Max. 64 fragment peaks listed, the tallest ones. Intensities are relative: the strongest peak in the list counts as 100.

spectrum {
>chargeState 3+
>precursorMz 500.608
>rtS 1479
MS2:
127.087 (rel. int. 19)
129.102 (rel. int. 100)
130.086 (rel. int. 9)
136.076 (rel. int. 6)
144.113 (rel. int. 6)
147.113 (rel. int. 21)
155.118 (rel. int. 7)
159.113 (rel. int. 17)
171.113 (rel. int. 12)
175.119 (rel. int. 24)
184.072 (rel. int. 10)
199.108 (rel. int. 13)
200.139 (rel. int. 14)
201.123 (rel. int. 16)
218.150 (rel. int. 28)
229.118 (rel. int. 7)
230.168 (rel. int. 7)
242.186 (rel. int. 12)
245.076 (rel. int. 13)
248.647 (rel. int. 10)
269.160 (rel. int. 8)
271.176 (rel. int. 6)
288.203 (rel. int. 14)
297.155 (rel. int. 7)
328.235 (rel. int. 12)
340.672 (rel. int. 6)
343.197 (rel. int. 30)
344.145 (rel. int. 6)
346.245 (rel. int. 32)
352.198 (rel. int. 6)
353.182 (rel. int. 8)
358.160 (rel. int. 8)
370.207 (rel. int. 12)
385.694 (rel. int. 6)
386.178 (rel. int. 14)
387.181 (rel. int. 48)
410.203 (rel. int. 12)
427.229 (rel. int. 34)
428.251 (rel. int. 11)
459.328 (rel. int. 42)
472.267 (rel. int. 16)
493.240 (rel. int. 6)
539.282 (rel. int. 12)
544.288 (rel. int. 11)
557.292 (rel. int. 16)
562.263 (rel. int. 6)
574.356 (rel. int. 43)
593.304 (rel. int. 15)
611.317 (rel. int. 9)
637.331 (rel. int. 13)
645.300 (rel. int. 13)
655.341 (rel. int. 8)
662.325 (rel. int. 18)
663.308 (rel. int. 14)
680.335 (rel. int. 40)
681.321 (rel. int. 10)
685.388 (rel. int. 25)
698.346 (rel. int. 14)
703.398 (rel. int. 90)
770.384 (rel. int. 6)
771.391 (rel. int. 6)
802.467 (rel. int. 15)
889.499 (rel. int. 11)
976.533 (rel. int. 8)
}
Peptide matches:
1. [+43.0058]-TPKGPSSVEDIKAK (confident)
PTMs: carbamylation on the N-terminus
Formula: C64H110N18O23
Calculated mass: 1498.7991 Da
Share of listed intensity explained: 68%
Backbone bonds with an ion: 11 of 13
Protein: Nucleophosmin (NPM1, P06748)
Location: 237-250
Explained peaks: {"y(1)": 147.113, "y(2)": 218.150, "y(3)": 346.245, "y(4)": 459.328, "y(4)^2+": 230.168, "y(5)": 574.356, "y(6)": 703.398, "y(7)": 802.467, "y(8)": 889.499, "y(9)": 976.533, "b(3)": 370.207, "b(4)": 427.229, "b(6)": 611.317, "b(7)": 698.346, "y(1)-H2O": 129.102, "y(1)-NH3": 130.086, "y(2)-H2O": 200.139, "y(2)-NH3": 201.123, "y(3)-H2O": 328.235, "y(6)-H2O": 685.388, "y(6)-H2O^2+": 343.197, "y(11)-NH3^2+": 557.292, "b(3)-NH3": 353.182, "b(4)-NH3": 410.203, "b(6)-H2O": 593.304, "b(6)-H2O^2+": 297.155, "b(7)-H2O": 680.335, "b(7)-NH3": 681.321, "b(7)-H2O^2+": 340.672, "VE internal": 229.118, "IK internal": 242.186, "ED internal": 245.076, "VED internal": 344.145, "EDI internal": 358.160, "DIKA internal": 428.251}

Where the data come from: Sampled organism(s): Homo sapiens. Conditions of this sample: clinical group: histologically normal; time: fetal; material: ovary; extract: basic reversed-phase peptide fractionation; method: basic reversed-phase fractionation, LTQ Orbitrap Elite; fraction: 21. Digestion: trypsin. Acquired with HCD fragmentation.